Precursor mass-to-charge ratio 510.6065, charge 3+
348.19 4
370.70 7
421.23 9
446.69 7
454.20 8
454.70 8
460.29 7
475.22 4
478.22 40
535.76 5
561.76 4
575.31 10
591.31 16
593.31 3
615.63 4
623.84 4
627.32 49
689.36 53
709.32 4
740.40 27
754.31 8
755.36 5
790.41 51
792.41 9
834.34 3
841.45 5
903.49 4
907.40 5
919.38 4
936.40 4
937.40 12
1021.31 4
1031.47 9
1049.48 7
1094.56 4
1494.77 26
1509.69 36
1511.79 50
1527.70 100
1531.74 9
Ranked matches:
1. RQVDQLTNDK(hib)AR | 40%
2. none of these | 60%
Annotation: 370.70: b6++, 421.23: b7++, 460.29: y3+, 535.76: b9++, 575.31: y4+, 627.32: b5+, 689.36: y5+, 740.40: b6+, 790.41: y6+, 841.45: b7+, 903.49: y7+

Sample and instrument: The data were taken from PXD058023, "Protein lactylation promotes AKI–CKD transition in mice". Organism(s): Mus musculus. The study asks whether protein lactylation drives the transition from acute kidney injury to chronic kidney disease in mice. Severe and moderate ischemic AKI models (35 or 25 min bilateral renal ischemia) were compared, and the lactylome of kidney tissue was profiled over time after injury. The sample: material: kidney. Digest: trypsin. Which instrument? timsTOF Pro. Peaks come from MaxQuant's processed lists, in which most multiply charged fragments are given as 1+.